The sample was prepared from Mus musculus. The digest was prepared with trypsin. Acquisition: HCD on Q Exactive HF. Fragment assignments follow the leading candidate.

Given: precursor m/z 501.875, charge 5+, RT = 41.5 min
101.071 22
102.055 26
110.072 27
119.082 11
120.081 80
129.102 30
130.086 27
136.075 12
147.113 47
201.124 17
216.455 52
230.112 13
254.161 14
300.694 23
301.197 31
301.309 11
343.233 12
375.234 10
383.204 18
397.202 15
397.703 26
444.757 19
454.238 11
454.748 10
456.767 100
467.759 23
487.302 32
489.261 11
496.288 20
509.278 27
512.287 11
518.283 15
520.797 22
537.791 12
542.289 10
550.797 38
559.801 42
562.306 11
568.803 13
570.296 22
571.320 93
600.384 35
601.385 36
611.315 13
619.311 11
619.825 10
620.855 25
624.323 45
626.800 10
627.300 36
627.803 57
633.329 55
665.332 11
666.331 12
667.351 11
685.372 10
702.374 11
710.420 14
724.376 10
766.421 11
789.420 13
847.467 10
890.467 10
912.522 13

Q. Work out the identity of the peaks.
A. y(1) at 147.113 | y(3) at 343.233 | y(8) at 912.522 | y(8) 2+ at 456.767 | y(9) 2+ at 520.797 | y(10) 2+ at 571.320 | y(11) 2+ at 620.855 | y(12) 2+ at 685.372 | b(2) at 254.161 | b(3) at 383.204 | b(4) at 496.288 | b(6) at 710.420 | b(8) 2+ at 467.759 | b(9) 2+ at 518.283 | b(10) 2+ at 568.803 | b(11) 2+ at 633.329 | b(13) 3+ at 489.261 | y(1)-H2O at 129.102 | y(1)-NH3 at 130.086 | y(9)-NH3 2+ at 512.287 | b(9)-H2O 2+ at 509.278 | b(10)-H2O 2+ at 559.801 | b(11)-H2O 2+ at 624.323 | b(13)-H2O 2+ at 724.376 | int VT at 201.124 | int TQ at 230.112 | int PRTNT at 570.296 | int PRTNTP at 667.351 | immonium Q at 101.071 | immonium E at 102.055 | immonium H at 110.072

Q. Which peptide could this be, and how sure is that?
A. {"RPELLTHSTTEVTQPRTNTPVK": 0.99}

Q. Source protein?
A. General transcription factor II-I (Gtf2i, Q9ESZ8), residues 540 to 561.

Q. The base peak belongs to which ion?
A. The signal at m/z 456.767 corresponds to y(8) 2+, namely the last 8 residues (PRTNTPVK), charge 2+.

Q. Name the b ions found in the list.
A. b2, b3, b4, b6, b8, b9, b10, b11 and b13.

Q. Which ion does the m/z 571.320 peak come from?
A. m/z 571.320 is identified as y(10) 2+, representing the last 10 residues (TQPRTNTPVK), charge 2+.